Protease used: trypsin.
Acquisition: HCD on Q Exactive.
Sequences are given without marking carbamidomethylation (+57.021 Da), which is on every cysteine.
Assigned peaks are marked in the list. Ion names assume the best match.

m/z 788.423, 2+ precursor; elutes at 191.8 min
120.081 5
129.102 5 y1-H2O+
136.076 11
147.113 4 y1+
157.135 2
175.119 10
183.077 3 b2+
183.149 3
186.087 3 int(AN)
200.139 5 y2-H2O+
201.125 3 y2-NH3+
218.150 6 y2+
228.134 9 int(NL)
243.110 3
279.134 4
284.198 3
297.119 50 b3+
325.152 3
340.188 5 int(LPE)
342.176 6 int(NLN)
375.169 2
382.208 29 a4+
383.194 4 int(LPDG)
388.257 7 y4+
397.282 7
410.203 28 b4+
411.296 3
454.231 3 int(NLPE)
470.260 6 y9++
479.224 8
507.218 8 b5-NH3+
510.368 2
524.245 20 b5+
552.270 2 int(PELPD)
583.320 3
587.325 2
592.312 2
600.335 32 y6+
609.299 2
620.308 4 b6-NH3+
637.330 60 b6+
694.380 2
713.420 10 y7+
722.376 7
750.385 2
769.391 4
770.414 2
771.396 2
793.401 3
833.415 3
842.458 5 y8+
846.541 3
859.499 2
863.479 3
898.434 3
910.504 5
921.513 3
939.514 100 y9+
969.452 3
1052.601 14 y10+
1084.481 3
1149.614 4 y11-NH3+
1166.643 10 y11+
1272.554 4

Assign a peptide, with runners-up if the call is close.
(-17.03)-QANLNLPELPDGIAK (prob. 99%)

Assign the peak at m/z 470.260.
The peak at m/z 470.260 is y9++: the last 9 residues (PELPDGIAK), charge 2+.

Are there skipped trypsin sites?
Missed cleavages: none.

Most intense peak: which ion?
m/z: 939.514 | Ion: y9+ | Description: the last 9 residues (PELPDGIAK), charge 1+

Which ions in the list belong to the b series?
b2, b3, b4, b5 and b6.